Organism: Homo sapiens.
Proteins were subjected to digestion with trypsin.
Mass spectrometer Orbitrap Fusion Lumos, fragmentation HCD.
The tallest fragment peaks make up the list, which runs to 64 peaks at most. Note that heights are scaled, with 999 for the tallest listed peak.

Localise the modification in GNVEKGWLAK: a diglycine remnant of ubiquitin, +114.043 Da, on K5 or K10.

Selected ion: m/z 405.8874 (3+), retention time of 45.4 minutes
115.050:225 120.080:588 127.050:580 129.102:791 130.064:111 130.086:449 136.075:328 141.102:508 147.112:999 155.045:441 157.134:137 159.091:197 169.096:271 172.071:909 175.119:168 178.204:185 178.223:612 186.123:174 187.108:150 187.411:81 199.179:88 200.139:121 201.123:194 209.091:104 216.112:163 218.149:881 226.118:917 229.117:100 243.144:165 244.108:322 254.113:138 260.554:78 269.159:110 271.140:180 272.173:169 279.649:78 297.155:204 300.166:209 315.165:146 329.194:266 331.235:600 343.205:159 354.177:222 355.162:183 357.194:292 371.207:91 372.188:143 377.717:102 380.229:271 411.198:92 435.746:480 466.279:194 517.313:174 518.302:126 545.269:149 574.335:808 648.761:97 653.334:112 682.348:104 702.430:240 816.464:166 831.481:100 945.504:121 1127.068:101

K5 bears the modification, and the peptide is GNVEK[GG]GWLAK. Supporting ion data: y1 at 147.112, y2 at 218.149 and y5 at 574.335. Fit: K5, not K10.

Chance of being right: 0.99
Ion assignments:
y1-H2O: 129.102
y1-NH3: 130.086
y1: 147.112
b2-NH3: 155.045
imm. W: 159.091
b2: 172.071
y2-H2O: 200.139
y2-NH3: 201.123
y2: 218.149
a3: 243.144
b3-NH3: 254.113
b3: 271.140
y3: 331.235
internal GWL: 357.194
internal WLA: 371.207
y4: 517.313
y5: 574.335
y6: 816.464
y7: 945.504